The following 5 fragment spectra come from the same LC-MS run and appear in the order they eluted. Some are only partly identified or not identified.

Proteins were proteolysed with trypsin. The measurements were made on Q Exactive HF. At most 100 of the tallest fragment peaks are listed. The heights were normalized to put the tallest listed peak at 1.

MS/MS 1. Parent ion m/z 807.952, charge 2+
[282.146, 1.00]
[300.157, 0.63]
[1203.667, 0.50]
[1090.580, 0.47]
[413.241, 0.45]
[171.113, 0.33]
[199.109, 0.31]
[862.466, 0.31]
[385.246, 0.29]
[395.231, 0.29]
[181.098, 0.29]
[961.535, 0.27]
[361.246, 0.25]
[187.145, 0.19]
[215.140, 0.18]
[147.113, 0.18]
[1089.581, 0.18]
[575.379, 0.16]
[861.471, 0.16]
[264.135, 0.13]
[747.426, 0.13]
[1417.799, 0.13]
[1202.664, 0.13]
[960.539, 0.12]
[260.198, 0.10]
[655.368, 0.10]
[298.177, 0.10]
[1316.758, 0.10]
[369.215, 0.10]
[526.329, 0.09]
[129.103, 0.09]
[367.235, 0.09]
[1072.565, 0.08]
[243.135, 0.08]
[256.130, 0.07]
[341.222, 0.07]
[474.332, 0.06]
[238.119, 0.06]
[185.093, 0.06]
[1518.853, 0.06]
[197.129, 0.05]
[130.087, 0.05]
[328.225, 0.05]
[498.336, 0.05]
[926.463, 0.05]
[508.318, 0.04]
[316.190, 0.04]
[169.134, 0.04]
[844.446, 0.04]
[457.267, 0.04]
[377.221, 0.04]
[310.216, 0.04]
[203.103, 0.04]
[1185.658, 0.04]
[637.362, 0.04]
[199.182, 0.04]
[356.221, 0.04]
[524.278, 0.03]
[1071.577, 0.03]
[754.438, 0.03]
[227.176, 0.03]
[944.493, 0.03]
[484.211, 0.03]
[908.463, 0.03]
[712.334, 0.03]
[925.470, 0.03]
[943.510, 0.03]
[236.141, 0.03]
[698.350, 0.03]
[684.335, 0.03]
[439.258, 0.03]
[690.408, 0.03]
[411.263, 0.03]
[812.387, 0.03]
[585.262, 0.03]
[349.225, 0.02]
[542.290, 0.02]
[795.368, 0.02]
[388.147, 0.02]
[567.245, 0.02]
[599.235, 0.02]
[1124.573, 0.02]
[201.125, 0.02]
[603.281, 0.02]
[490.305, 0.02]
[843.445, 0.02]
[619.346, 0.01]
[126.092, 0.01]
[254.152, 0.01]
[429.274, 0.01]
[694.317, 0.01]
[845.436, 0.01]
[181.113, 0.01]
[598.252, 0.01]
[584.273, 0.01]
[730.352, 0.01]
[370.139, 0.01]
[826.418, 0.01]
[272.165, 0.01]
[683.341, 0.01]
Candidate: PTTIIEVNGDTITIK (99%)
PTMs: none
Explained intensity: 67%
Order not shown by the fragments: P1-T2
Ions assigned: 129.10 [y(1)-H2O], 130.09 [y(1)-NH3], 147.11 [y(1)], 171.11 [a(2)], 181.10 [b(2)-H2O], 185.09 [TT-H2O internal], 187.15 [TI-CO internal], 197.13 [TI-H2O internal], 199.11 [b(2)], 199.18 [II-CO internal], 203.10 [TT internal], 215.14 [TI internal], 227.18 [II internal], 243.14 [IE internal], 260.20 [y(2)], 272.17 [a(3)], 282.15 [b(3)-H2O], 298.18 [TTI-H2O internal], 300.16 [b(3)], 310.22 [TII-H2O internal], 316.19 [TTI internal], 328.23 [TII internal], 356.22 [IIE internal], 361.25 [y(3)], 385.25 [a(4)], 388.15 [NGDT internal], 395.23 [b(4)-H2O], 413.24 [b(4)], 429.27 [TTII internal], 457.27 [TIIE internal], 474.33 [y(4)], 508.32 [b(5)-H2O], 526.33 [b(5)], 575.38 [y(5)], 637.36 [b(6)-H2O], 655.37 [b(6)], 690.41 [y(6)], 747.43 [y(7)], 754.44 [b(7)], 844.45 [y(8)-NH3], 861.47 [y(8)], 943.51 [y(9)-NH3], 960.54 [y(9)], 1071.58 [y(10)-H2O], 1072.57 [y(10)-NH3], 1089.58 [y(10)], 1202.66 [y(11)]

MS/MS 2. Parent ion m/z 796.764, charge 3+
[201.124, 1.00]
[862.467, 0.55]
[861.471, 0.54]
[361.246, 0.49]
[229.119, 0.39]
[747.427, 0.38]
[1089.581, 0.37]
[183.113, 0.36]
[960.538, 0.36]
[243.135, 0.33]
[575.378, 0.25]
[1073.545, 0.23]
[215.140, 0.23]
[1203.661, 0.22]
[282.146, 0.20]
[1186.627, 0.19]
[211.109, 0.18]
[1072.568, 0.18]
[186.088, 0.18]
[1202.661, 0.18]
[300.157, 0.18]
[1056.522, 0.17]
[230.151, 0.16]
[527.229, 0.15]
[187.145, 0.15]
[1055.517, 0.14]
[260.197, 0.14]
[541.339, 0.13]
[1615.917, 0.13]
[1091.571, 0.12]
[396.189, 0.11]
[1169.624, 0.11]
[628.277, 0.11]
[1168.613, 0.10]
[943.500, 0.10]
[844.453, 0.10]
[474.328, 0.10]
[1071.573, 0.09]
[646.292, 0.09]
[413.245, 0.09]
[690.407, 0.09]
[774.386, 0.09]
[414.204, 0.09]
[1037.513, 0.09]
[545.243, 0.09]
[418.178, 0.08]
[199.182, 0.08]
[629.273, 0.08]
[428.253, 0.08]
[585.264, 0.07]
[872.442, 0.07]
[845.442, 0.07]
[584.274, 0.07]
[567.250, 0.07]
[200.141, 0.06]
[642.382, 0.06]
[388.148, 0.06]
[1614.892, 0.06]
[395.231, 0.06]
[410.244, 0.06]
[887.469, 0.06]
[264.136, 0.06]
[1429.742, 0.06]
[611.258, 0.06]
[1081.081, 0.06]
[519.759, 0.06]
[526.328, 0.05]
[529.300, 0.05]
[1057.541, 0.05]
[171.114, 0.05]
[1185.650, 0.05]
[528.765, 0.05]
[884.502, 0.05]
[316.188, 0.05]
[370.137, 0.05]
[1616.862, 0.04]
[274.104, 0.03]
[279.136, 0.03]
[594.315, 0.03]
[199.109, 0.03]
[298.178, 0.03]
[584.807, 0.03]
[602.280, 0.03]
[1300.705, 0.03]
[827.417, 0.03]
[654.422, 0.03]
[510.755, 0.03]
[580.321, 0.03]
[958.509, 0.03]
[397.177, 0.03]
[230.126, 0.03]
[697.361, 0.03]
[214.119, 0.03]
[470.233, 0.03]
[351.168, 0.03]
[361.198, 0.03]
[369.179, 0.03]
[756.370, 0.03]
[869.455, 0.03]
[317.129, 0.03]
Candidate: Q(+0.98)VANMTKPTTIIEVNGDTITIK (98%)
PTMs: deamidation on Q1
Explained intensity: 77%
Order not shown by the fragments: Q1-V2, P8-T10, I21-K22
Ions assigned: 171.11 [VA internal], 186.09 [AN internal], 187.15 [TI-CO internal], 199.11 [PT internal], 201.12 [a(2)], 211.11 [b(2)-H2O], 214.12 [VN internal], 215.14 [TI internal], 229.12 [b(2)], 230.15 [TK internal], 243.14 [IE internal], 260.20 [y(2)], 274.10 [GDT internal], 282.15 [b(3)-H2O], 298.18 [TTI-H2O internal], 300.16 [b(3)], 316.19 [TTI internal], 317.13 [ANM internal], 361.25 [y(3)], 388.15 [NGDT internal], 396.19 [b(4)-H2O], 397.18 [b(4)-NH3], 414.20 [b(4)], 418.18 [ANMT internal], 428.25 [TKPT internal], 474.33 [y(4)], 526.33 [PTTII internal], 527.23 [b(5)-H2O], 545.24 [b(5)], 575.38 [y(5)], 584.81 [b(11)-H2O^2+], 628.28 [b(6)-H2O], 646.29 [b(6)], 690.41 [y(6)], 747.43 [y(7)], 756.37 [b(7)-H2O], 774.39 [b(7)], 844.45 [y(8)-NH3], 861.47 [y(8)], 862.47 [y(8) 13C], 960.54 [y(9)], 1055.52 [b(10)-H2O], 1056.52 [b(10)-H2O 13C], 1071.57 [y(10)-H2O], 1072.57 [y(10)-NH3], 1073.55 [b(10)], 1089.58 [y(10)], 1168.61 [b(11)-H2O], 1169.62 [b(11)-H2O 13C], 1185.65 [y(11)-NH3], 1186.63 [b(11)], 1202.66 [y(11)], 1203.66 [y(11) 13C], 1614.89 [y(15)]

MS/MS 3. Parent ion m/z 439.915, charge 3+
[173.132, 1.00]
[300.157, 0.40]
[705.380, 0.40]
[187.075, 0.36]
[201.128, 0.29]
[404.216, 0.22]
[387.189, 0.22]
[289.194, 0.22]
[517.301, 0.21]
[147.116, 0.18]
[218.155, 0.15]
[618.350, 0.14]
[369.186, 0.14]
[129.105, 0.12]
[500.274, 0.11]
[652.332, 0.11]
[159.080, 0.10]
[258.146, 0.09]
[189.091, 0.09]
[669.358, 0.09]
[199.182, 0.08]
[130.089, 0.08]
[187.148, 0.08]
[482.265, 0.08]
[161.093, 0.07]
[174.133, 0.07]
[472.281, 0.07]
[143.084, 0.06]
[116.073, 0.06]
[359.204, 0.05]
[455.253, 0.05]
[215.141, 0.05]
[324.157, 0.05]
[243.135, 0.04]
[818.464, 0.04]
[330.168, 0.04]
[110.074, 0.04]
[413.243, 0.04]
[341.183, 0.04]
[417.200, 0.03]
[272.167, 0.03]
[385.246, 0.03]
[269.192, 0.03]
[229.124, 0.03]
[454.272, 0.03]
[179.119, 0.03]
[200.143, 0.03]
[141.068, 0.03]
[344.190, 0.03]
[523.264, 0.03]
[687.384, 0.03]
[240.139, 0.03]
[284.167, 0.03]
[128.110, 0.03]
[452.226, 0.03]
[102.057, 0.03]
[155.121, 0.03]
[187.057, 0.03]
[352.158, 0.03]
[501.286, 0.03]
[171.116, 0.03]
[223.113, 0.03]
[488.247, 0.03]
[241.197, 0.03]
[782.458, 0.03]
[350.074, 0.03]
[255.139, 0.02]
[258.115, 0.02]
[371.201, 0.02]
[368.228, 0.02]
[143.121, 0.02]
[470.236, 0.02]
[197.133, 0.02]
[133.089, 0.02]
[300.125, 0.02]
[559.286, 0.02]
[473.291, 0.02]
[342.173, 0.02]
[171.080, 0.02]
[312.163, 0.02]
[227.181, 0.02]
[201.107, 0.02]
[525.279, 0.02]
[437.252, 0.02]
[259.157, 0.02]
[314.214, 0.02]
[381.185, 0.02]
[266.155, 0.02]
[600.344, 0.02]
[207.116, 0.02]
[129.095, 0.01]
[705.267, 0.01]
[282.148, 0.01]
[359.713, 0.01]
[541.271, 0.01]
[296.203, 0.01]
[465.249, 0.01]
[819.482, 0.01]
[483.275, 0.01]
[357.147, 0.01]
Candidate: SLGELISTLN(+0.98)AAK (99%)
PTMs: deamidation on N10
Explained intensity: 48%
Order not shown by the fragments: S1-G3, N10-A12
Ions assigned: 130.09 [y(1)-NH3], 147.12 [y(1)], 173.13 [a(2)], 258.15 [b(3)], 259.16 [y(5)^2+], 282.15 [LGE-H2O internal], 300.16 [LGE internal], 330.17 [TLN(+0.98) internal], 344.19 [y(7)-H2O^2+], 387.19 [b(4)], 404.22 [y(4)], 413.24 [LGEL internal], 417.20 [STLN(+0.98) internal], 472.28 [a(5)], 482.27 [b(5)-H2O], 500.27 [b(5)], 517.30 [y(5)], 600.34 [y(6)-H2O], 618.35 [y(6)], 705.38 [y(7)], 818.46 [y(8)]

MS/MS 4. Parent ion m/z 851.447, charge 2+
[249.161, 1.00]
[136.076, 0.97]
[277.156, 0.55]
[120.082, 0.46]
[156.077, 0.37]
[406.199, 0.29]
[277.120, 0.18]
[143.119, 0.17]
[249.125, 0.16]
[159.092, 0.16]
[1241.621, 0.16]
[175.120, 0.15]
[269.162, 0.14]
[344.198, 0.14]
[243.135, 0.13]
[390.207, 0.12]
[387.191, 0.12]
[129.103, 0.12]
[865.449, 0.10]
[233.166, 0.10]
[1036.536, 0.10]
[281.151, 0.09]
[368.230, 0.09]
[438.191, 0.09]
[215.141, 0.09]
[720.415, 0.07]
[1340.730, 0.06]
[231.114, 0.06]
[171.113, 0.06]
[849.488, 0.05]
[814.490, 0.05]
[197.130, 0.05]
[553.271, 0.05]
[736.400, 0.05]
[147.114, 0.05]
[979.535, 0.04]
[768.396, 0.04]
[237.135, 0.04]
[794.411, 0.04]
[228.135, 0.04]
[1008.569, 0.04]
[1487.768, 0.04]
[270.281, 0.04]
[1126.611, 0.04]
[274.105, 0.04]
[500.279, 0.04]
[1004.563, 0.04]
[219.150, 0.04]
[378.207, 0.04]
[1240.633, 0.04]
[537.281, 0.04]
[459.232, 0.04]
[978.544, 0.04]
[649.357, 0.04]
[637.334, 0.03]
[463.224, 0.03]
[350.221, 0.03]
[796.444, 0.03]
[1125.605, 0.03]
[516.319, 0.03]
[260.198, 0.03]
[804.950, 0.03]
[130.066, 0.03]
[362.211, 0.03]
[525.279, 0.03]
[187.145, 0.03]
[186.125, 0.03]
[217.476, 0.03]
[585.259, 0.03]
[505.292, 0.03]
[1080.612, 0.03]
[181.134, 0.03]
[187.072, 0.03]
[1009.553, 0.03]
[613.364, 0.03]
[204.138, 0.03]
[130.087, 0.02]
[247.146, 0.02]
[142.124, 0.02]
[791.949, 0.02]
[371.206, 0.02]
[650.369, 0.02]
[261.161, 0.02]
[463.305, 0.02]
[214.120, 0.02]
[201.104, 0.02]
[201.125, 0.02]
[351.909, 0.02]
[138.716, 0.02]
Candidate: ITFVDFLAYDLLDR picked at isotope +1 (80%)
Ions assigned: 120.08 [Imm-F], 136.08 [Imm-Y], 175.12 [y(1)], 187.15 [a(2)], 197.13 [b(2)-H2O], 215.14 [b(2)], 344.20 [b(3)-H2O], 362.21 [b(3)], 463.22 [TFVD internal], 516.32 [y(4)], 794.41 [y(6)], 865.45 [y(7)], 1125.61 [y(9)], 1126.61 [y(9) 13C], 1240.63 [y(10)]

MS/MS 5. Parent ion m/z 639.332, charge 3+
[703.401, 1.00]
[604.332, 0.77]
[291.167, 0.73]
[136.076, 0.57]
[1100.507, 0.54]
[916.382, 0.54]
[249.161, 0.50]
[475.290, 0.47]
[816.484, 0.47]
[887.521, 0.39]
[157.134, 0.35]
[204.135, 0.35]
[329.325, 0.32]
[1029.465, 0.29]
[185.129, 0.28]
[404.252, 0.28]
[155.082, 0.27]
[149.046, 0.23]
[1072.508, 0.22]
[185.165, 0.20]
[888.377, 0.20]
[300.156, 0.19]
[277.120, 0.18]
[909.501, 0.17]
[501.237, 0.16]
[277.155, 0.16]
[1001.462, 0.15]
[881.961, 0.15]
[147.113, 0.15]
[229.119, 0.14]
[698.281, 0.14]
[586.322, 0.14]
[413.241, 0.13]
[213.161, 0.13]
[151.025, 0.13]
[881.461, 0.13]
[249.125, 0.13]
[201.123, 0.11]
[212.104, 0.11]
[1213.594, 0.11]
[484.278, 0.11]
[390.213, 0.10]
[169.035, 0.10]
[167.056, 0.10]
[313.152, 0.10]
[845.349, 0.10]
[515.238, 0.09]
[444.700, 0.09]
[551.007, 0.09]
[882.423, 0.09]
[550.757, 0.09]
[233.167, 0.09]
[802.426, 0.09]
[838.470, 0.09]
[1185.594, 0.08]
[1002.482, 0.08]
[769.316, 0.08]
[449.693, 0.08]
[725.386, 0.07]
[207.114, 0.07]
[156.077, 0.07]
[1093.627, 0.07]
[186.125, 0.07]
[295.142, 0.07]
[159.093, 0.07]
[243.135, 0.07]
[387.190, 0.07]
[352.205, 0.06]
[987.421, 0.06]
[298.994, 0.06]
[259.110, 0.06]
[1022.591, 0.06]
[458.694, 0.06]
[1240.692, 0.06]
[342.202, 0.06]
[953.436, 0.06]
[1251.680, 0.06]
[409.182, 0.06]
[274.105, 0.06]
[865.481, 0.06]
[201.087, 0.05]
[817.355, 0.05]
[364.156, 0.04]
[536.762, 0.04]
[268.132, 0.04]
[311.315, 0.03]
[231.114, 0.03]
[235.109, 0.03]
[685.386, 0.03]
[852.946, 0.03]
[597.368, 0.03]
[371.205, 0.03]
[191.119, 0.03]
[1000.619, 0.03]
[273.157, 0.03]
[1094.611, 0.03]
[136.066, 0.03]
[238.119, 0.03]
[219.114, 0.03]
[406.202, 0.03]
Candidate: GPGTSFEFALAIVEALSGK and a sodium ion in place of a proton (+21.982 Da), position not fixed by the fragments (90%)
Ions assigned: 147.11 [y(1)], 155.08 [b(2)], 157.13 [AL-CO internal], 185.13 [AL internal], 185.17 [IV-CO internal], 186.13 [y(2)-H2O], 191.12 [FA-CO internal], 201.09 [EA internal], 201.12 [LS internal], 204.14 [y(2)], 207.11 [SF-CO internal], 212.10 [b(3)], 213.16 [IV internal], 219.11 [FA internal], 229.12 [VE internal], 235.11 [SF internal], 273.16 [y(3)-H2O], 291.17 [y(3)], 295.14 [b(4)-H2O], 300.16 [VEA internal], 313.15 [b(4)], 342.20 [IVE internal], 352.21 [y(7)^2+], 404.25 [y(4)], 413.24 [AIVE internal], 475.29 [y(5)], 586.32 [y(6)-H2O], 604.33 [y(6)], 685.39 [y(7)-H2O], 698.28 [b(7)], 703.40 [y(7)], 802.43 [y(15)^2+], 816.48 [y(8)], 817.36 [a(8)], 845.35 [b(8)], 852.95 [y(16)^2+], 881.46 [y(17)^2+], 881.96 [y(17)^2+ 13C], 887.52 [y(9)], 916.38 [b(9)], 1000.62 [y(10)], 1029.47 [b(10)], 1072.51 [a(11)], 1100.51 [b(11)], 1185.59 [a(12)], 1213.59 [b(12)]